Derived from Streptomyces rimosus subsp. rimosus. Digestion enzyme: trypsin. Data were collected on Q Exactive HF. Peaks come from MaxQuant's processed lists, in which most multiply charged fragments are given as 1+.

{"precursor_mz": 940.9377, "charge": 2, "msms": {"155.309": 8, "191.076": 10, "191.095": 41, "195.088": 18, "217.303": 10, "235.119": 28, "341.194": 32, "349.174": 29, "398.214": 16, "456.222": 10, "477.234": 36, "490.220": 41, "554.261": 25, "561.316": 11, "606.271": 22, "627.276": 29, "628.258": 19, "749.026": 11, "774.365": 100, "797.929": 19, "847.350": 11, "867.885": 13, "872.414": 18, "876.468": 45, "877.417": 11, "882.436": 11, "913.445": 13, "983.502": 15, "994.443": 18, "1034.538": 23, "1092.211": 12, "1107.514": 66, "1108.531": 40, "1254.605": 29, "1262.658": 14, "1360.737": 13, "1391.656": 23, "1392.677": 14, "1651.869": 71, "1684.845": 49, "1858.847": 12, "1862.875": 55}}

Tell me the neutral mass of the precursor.
Taking the proton mass 1.00728 off the m/z and then multiplying by 2 gives 1879.861 Da.

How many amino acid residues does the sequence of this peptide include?
It contains 18 residues.

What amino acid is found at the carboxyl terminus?
Lysine [K].

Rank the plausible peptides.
{"HGGTHHGYFLPAEGASDK": 0.99}

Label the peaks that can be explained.
349.174 [y3 +SDK], 477.234 [y5 +GA], 606.271 [y6 +E], 774.365 [y8 +PA], 1254.605 [y12], 1391.656 [y13 +H], 872.414 [y17²⁺], 195.088 [b2 +HG], 490.220 [b5 +GTH], 627.276 [b6 +H], 847.350 [b8 +GY], 994.443 [b9 +F], 1107.514 [b10 +L], 554.261 [b10²⁺], 867.885 [b17²⁺]